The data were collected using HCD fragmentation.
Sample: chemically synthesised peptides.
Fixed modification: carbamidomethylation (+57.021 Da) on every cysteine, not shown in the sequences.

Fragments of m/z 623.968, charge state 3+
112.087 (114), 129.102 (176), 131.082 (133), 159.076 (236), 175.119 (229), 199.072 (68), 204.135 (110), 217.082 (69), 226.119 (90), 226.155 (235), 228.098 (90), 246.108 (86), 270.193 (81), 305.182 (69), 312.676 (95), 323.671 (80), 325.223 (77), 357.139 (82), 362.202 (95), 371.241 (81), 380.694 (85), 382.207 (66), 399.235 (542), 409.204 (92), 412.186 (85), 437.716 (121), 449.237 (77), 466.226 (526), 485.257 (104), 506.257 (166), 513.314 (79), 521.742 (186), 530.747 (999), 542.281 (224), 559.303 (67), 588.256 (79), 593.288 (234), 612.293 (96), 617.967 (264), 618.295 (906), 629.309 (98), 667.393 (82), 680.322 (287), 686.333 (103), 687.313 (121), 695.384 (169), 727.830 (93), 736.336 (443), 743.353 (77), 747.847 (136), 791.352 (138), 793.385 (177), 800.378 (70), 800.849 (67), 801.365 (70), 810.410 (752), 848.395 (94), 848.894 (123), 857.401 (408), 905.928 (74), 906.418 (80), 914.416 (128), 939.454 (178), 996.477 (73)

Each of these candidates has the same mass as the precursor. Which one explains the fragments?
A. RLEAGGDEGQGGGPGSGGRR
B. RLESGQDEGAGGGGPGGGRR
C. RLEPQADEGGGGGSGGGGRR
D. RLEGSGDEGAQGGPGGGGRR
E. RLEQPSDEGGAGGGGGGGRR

Selected: C, RLEPQADEGGGGGSGGGGRR. Matched ions (b and y): 7 for A, 7 for B, 20 for C, 9 for D and 9 for E.

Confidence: firm
Assigned peaks:
530.75,y13^2
618.30,parent-NH3^3
810.41,b7
399.24,b3
466.23,y12^2
736.34,y17^2
857.40,y19^2
617.97,parent-H2O^3
175.12,y1
542.28,y6-NH3
521.74,y13-H2O^2
939.45,b8
793.39,b7-NH3
695.38,b6
914.42,y12-NH3
848.89,b19^2 iso1
437.72,y11^2
112.09,immonium R-NH3
485.26,y5-NH3
686.33,y8-NH3
629.31,y7-NH3
312.68,b5^2
848.40,b19^2
409.20,y10^2
226.12,PQ internal
380.69,y9^2
667.39,a6
270.19,b2
371.24,a3
323.67,y7^2
588.26,y14^2
743.35,y9-NH3
996.48,b9
800.38,y10-NH3
800.85,y18^2
559.30,y6
382.21,b3-NH3